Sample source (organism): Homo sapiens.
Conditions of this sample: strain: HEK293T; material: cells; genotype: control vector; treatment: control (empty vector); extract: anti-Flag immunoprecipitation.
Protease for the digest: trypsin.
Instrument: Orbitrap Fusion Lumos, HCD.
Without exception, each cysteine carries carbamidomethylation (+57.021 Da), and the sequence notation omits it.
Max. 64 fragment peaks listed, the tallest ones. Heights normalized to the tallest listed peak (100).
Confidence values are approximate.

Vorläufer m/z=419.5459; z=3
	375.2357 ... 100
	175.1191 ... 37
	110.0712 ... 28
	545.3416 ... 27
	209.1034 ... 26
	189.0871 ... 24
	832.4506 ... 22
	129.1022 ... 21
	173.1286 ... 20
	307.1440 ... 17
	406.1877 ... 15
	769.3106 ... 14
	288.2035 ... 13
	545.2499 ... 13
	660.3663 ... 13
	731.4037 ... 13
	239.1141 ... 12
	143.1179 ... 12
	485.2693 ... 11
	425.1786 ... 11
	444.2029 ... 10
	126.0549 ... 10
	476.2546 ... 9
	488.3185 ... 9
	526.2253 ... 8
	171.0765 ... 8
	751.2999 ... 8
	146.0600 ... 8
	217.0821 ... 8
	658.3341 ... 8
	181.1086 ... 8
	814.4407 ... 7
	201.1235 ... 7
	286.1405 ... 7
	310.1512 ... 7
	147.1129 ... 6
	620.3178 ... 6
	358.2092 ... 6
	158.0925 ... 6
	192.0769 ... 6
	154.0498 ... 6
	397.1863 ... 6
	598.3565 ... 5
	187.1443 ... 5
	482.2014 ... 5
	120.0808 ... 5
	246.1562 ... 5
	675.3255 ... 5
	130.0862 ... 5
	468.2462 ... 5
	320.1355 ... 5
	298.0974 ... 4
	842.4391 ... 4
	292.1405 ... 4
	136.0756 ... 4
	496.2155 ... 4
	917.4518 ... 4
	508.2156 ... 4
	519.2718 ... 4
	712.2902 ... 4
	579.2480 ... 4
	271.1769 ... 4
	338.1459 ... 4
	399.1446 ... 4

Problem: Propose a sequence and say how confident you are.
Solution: SEAHTADGISIR (99%)

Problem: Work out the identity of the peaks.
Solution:
m/z 375.2357: y3
m/z 175.1191: y1
m/z 110.0712: imm. H
m/z 545.3416: y5
m/z 209.1034: internal-AH
m/z 189.0871: a2
m/z 832.4506: y8
m/z 173.1286: internal-IS-CO
m/z 769.3106: b8
m/z 288.2035: y2
m/z 660.3663: y6
m/z 731.4037: y7
m/z 239.1141: internal-HT
m/z 425.1786: b4
m/z 476.2546: y9-H2O++
m/z 488.3185: y4
m/z 526.2253: b5
m/z 751.2999: b8-H2O
m/z 217.0821: b2
m/z 181.1086: internal-AH-CO
m/z 814.4407: y8-H2O
m/z 201.1235: internal-IS
m/z 286.1405: internal-DGI
m/z 310.1512: internal-AHT
m/z 358.2092: y3-NH3
m/z 158.0925: y1-NH3
m/z 397.1863: a4
m/z 320.1355: internal-EAH-H2O
m/z 292.1405: internal-AHT-H2O
m/z 508.2156: b5-H2O
m/z 712.2902: b7
m/z 579.2480: b6-H2O
m/z 271.1769: y2-NH3
m/z 338.1459: internal-EAH

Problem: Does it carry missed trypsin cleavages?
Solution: No.

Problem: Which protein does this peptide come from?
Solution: DNA ligase 3 (LIG3, P49916), residues 792 to 803.

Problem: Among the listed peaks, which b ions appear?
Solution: b2, b4, b5, b7 and b8.

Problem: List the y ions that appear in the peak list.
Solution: y1, y2, y3, y4, y5, y6, y7 and y8.